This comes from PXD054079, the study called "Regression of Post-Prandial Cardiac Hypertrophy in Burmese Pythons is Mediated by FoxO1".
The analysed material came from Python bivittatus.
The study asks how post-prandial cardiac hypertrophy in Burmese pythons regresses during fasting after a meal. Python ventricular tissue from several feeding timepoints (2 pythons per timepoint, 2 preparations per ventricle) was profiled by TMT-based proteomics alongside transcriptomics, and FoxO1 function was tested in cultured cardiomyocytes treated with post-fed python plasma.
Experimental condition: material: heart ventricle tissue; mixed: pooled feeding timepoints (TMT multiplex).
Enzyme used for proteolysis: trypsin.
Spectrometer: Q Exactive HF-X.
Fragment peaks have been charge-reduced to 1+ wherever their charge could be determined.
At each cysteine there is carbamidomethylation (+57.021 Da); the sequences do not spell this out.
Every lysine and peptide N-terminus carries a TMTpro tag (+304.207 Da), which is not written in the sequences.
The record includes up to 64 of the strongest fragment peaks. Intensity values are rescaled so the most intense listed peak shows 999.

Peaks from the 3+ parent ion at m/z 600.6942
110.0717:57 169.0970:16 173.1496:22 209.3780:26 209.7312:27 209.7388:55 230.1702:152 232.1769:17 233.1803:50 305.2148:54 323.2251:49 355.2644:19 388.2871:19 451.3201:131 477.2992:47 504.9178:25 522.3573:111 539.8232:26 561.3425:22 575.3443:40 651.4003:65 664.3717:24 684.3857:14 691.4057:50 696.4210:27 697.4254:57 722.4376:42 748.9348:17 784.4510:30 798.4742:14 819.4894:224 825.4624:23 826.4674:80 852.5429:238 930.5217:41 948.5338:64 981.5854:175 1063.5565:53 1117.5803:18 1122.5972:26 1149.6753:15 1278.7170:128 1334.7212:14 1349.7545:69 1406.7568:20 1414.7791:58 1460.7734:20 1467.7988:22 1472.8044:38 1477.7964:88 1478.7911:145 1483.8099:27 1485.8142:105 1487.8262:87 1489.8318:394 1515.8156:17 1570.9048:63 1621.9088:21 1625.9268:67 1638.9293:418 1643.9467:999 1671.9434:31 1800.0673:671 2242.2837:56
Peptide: KDEPAEAK - 0.99
Modified residues: only the fixed ones
Chemical formula: C61[13C]21H137N13[15N]6O24
Theoretical neutral mass: 1799.0610 Da
Share of listed intensity explained: 37%
Backbone bonds with an ion: 7 of 7
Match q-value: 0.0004
From protein: Histone deacetylase 1-like (LOC103063231, A0A9F2RET8)
Protein positions: 268-275
Order not fixed by the main ion series: none
Assigned peaks: 1800.0673: precursor; 852.5429: b2; 819.4894: y5; 981.5854: b3; 451.3201: y1; 1278.7170: b6; 522.3573: y2; 1349.7545: b7; 651.4003: y3; 948.5338: y6; 305.2148: tag ion; 1063.5565: y7; 722.4376: y4; 930.5217: y6-H2O; 575.3443: b5(2+); 539.8232: b4(2+); 1149.6753: b5